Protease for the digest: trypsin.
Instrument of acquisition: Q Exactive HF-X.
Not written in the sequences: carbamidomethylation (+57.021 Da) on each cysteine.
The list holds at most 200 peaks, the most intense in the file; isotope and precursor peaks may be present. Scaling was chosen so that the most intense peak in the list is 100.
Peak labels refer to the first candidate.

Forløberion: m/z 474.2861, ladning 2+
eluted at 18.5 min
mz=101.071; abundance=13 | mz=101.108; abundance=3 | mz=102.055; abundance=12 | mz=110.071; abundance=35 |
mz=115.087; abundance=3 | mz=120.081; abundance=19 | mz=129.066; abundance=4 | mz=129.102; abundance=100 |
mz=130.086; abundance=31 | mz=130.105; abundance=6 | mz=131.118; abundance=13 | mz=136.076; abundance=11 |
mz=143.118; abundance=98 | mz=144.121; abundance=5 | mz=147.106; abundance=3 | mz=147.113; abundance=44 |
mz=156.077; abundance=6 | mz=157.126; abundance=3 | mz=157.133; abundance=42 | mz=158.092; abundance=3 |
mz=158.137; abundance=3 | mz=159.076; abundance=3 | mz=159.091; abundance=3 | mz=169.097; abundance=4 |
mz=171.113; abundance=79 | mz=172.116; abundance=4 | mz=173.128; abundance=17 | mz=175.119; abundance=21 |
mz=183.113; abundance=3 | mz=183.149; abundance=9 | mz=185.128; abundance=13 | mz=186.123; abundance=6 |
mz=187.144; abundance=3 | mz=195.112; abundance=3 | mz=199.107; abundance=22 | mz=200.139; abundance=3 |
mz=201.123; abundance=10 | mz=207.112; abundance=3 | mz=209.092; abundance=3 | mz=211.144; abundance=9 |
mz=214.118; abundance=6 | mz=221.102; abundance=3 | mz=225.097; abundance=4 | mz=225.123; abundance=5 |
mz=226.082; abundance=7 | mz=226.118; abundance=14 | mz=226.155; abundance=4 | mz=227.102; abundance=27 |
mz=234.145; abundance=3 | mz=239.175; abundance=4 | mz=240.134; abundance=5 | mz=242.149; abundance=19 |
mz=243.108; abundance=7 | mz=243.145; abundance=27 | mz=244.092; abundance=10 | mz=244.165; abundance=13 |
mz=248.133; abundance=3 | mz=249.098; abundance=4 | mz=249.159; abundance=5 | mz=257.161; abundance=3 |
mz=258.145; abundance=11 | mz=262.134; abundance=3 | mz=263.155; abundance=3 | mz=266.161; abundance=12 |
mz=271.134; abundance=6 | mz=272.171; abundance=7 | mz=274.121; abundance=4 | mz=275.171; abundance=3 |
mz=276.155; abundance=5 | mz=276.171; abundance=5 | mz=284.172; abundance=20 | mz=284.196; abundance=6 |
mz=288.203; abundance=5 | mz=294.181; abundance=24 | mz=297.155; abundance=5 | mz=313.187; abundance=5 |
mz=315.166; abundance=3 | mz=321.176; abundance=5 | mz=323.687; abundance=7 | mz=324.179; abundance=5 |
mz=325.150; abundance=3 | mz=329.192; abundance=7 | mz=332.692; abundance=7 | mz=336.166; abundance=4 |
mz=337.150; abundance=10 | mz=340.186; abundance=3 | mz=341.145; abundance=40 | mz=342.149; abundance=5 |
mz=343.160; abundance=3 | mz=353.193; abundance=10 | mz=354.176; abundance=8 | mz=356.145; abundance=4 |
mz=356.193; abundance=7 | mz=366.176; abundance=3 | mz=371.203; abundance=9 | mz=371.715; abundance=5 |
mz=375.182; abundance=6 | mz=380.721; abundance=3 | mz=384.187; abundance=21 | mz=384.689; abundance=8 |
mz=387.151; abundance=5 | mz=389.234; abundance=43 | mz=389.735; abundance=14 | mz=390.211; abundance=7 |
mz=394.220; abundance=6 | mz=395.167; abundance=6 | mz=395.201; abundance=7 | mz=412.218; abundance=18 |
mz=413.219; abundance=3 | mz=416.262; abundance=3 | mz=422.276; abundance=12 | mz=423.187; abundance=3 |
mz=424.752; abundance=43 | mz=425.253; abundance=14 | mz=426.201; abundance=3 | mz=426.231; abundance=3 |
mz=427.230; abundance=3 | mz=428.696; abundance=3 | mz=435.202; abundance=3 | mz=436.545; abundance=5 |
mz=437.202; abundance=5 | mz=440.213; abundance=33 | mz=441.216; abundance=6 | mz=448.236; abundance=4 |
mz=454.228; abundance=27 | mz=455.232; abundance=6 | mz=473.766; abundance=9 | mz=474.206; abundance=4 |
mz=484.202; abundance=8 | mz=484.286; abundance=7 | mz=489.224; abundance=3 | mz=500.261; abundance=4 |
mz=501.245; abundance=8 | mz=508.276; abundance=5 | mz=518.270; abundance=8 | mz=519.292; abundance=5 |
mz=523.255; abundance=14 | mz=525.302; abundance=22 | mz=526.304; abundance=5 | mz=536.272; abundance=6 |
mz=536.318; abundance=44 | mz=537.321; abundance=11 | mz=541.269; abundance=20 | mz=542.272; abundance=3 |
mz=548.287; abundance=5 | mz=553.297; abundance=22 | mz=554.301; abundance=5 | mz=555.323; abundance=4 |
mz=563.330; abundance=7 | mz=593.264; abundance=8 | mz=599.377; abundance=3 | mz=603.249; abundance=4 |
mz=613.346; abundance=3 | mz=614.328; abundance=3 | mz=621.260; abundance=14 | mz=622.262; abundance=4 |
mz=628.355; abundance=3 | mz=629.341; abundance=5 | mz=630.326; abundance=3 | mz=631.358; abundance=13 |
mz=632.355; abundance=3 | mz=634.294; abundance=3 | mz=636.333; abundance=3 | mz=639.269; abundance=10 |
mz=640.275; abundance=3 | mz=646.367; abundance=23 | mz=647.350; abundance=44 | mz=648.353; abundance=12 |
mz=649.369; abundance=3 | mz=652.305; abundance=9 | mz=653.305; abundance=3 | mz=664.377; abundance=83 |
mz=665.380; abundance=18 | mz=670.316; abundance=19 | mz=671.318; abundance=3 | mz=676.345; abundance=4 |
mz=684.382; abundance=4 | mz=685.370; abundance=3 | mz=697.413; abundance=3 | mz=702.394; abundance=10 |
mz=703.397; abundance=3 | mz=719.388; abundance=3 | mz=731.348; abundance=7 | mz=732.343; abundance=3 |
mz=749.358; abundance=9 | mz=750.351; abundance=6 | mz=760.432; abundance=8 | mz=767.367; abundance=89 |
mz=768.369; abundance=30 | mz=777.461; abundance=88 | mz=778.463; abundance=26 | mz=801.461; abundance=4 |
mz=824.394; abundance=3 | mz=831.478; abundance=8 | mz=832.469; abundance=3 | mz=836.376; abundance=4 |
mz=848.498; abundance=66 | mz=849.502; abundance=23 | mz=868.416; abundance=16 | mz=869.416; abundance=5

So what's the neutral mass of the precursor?
946.558 Da, where the mass equals 2 times (m/z − 1.00728).

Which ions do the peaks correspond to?
147.113 = y1 +K, 294.181 = y2 +F, 422.276 = y3 +K, 536.318 = y4 +N, 664.377 = y5 +Q, 332.692 = y5^2, 777.461 = y6 +I, 389.234 = y6^2, 848.498 = y7 +A, 424.752 = y7^2, 171.113 = b2 +VA, 284.196 = b3 +I, 801.461 = b7, 129.102 = y1-18, 130.086 = y1-17, 276.171 = y2-18, 519.292 = y4-17, 647.350 = y5-17, 324.179 = y5-17^2, 760.432 = y6-17, 380.721 = y6-17^2, 831.478 = y7-17, 143.118 = a2, 313.187 = int. AIQ, 356.193 = int. IQN, 371.203 = int. QNK, 390.211 = int. NKF, 427.230 = int. AIQN, 484.286 = int. IQNK, 518.270 = int. QNKF, 101.071 = imm(Q), 101.108 = imm(K), 120.081 = imm(F), 130.105 = y1-18 M+1, 144.121 = a2 M+1, 172.116 = b2 M+1, 389.735 = y6^2 M+1, 425.253 = y7^2 M+1, 537.321 = y4 M+1, 648.353 = y5-17 M+1, 665.380 = y5 M+1, 778.463 = y6 M+1, 849.502 = y7 M+1

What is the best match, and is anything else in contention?
VAIQNKFK
Estimated probability: 99%
Likely interfering peptide: LPENVTPEEQHK (3+, m/z 474.24): 211.144 = b2, 284.172 = y2, 340.186 = b3, 454.228 = b4, 541.269 = y4, 553.297 = b5, 670.316 = y5, 767.367 = y6, 868.416 = y7